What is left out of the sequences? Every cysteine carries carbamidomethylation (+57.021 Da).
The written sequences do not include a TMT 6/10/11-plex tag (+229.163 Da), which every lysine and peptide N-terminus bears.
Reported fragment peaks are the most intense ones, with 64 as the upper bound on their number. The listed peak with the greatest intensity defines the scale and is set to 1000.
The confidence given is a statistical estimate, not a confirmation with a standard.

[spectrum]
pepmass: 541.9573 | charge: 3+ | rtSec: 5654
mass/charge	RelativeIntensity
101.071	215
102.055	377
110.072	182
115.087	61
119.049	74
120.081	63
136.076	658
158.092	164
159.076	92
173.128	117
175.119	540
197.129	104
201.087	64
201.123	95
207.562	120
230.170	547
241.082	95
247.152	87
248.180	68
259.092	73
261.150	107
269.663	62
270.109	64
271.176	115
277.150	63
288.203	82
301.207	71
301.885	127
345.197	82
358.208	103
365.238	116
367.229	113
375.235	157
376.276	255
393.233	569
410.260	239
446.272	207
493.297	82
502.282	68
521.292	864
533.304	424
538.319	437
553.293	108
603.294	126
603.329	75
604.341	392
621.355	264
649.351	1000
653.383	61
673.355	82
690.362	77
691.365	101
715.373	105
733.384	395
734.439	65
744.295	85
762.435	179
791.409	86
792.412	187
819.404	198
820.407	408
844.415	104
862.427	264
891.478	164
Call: YQQLEEASASLR
Match confidence: almost certain, 99%
Alternatives: n/a
Modifications: only the fixed ones; Chemical formula: C67[13C]4H115N18[15N]O24; Theoretical neutral mass: 1622.8467 Da; Precursor error: +2.1 ppm; Cleavages seen: 11 of 11; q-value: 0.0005; From protein: Myocardial zonula adherens protein (Myzap, Q3UIJ9)
Peaks accounted for: 175.119 y1 +R, 288.203 y2 +L, 375.235 y3 +S, 446.272 y4 +A, 533.304 y5 +S, 604.341 y6 +A, 733.384 y7 +E, 862.427 y8 +E, 393.233 b1 +Y, 521.292 b2 +Q, 649.351 b3 +Q, 762.435 b4 +L, 891.478 b5 +E, 158.092 y1-NH3, 271.176 y2-NH3, 358.208 y3-NH3, 715.373 y7-H2O, 844.415 y8-H2O, 365.238 a1, 493.297 a2, 621.355 a3, 734.439 a4, 159.076 internal AS, 173.128 internal SL-CO, 201.087 internal EA, 201.123 internal SL, 241.082 internal EE-H2O, 259.092 internal EE, 101.071 immonium Q, 102.055 immonium E, 136.076 immonium Y, 230.170 whole tag

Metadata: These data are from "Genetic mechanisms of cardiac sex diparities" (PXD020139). The sample comes from Mus musculus. The sample: material: heart; mixed conditions: sexes and strains or genotypes in one TMT set; fraction: 3. Cleaved with trypsin. Instrument: Q Exactive HF (fragmentation by HCD).